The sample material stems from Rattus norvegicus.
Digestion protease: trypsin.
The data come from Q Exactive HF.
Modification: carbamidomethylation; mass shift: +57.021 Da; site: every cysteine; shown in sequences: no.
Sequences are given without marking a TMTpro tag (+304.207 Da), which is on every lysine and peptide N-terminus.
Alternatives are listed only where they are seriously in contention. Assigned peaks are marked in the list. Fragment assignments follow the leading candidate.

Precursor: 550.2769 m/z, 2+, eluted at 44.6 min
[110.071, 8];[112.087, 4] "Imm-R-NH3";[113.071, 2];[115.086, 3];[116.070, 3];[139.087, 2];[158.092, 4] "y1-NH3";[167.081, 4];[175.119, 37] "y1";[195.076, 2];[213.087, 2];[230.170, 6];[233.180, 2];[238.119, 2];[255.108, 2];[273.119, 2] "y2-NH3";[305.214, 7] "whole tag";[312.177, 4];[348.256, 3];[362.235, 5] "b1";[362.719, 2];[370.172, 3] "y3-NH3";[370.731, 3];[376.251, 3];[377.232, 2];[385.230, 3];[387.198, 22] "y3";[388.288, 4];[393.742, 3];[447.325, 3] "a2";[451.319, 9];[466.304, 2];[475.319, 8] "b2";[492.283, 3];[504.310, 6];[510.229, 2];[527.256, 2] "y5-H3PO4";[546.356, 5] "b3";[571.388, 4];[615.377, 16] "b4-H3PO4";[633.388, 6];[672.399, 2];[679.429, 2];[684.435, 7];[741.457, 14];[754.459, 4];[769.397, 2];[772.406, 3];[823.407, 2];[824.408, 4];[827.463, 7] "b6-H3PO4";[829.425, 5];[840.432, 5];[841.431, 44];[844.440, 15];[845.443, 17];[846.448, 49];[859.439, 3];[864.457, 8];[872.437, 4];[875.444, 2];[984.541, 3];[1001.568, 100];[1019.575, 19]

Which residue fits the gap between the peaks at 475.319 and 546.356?
The distance between the peaks is 71.037, which fits the residue mass of alanine (A), 71.037.

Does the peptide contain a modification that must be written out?
Yes. What should be reported: phosphorylation on S4.

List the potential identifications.
GLAS[Phospho]PDR (secure, 98%)

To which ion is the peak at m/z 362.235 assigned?
m/z 362.235 is due to b1, that is, the first residue (G), charge 1+.

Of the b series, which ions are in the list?
b1, b2 and b3.

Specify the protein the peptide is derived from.
A-kinase anchor protein 12 (Akap12, Q5QD51), residues 1568 to 1574.